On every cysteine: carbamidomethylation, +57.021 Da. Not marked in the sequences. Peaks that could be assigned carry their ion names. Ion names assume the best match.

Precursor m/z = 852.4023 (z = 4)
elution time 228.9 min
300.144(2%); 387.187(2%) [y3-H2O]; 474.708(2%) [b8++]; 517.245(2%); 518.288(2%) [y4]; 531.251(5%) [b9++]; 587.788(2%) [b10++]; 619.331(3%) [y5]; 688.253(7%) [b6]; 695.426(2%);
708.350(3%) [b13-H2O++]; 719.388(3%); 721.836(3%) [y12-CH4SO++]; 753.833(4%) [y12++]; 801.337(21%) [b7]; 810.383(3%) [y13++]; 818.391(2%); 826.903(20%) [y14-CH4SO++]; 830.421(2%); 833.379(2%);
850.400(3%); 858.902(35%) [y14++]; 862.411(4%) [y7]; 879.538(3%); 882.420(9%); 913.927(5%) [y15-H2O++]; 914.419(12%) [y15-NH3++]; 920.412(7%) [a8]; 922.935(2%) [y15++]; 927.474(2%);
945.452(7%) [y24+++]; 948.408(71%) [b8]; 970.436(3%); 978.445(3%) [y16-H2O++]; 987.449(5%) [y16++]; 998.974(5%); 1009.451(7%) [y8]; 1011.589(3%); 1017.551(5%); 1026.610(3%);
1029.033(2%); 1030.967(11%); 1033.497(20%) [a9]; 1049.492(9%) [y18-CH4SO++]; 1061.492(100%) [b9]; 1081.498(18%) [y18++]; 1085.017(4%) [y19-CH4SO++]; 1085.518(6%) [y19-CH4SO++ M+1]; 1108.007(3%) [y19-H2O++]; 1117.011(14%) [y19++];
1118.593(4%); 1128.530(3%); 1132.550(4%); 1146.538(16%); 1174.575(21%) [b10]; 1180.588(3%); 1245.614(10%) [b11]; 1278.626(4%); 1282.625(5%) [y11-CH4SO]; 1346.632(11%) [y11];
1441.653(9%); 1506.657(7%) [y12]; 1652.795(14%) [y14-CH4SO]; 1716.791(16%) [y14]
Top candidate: DADRDDLFLIATSEQPLCSLHM[Oxidation]NETLEEK
Conf.: high
Modified residues: oxidation on M22; Calculated monoisotopic mass: 3405.5705 Da; Backbone bonds with an ion: 17 of 28; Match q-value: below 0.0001; Source protein: serine--tRNA ligase (BN1205_000670, B6KHT7); Protein's organism: Toxoplasma gondii; Observed mass: 3405.580 Da; Order taken from the database: D1-D5, T12-S13, S19-H21, N23-E24, L26-K29

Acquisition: The study covers Homo sapiens and Toxoplasma gondii RH. Conditions of this sample: strain: RH AP2XII-1 mAID / AP2XI-2 mAID; material: infected human foreskin fibroblast cells; genotype: AP2XII-1 and AP2XI-2 conditional double knockdown (auxin-inducible degron); treatment: indole-3-acetic acid (AP2 depletion); time: 48 h; medium: DMEM with 10% fetal bovine serum. Protease used: trypsin. The instrument was Q Exactive HF.